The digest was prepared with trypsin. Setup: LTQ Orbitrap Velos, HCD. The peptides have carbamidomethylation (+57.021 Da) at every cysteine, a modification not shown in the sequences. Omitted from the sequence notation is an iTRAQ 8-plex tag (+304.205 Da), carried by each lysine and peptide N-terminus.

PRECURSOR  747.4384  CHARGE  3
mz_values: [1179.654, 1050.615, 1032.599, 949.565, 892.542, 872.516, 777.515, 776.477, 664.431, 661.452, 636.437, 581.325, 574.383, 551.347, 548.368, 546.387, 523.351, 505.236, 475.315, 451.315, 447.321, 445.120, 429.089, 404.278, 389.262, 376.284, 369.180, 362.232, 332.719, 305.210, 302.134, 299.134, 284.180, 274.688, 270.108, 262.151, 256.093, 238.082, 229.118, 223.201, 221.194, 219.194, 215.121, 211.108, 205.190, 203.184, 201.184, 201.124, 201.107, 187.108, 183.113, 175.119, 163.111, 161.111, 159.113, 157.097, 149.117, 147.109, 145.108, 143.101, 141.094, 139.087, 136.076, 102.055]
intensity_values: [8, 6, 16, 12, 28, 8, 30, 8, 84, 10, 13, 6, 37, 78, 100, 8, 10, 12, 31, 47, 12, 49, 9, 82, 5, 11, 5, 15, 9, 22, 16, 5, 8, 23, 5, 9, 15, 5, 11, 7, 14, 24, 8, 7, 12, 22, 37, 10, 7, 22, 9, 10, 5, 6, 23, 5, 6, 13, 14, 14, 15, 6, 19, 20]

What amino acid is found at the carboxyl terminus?
Lysine (K).

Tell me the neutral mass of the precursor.
2239.293 Da, which is the difference m/z − 1.00728 multiplied by 3.

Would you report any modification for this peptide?
Negative.

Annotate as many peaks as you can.
451.32 [y1 +K]; 548.37 [y2 +P]; 274.69 [y2(2+)]; 661.45 [y3 +L]; 776.48 [y4 +D]; 404.28 [b1 +V]; 551.35 [b2 +F]; 664.43 [b3 +L]; 777.52 [b4 +L]; 892.54 [b5 +D]; 949.57 [b6 +G]; 1050.62 [b7 +T]; 1179.65 [b8 +E]; 1032.60 [b7-18]; 376.28 [a1]; 523.35 [a2]; 636.44 [a3]; 159.11 [internal VS-28]; 187.11 [internal VS]; 201.12 [internal LD-28]; 229.12 [internal LD]; 302.13 [internal SVD]; 102.06 [Imm-E]; 305.21 [whole tag]

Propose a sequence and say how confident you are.
VFLLDGTEVSVDLPK
Reliability: 0.99

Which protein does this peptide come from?
Band 4.1-like protein 4B (Epb41l4b, B2RYE5, Rattus norvegicus), residues 89 to 103.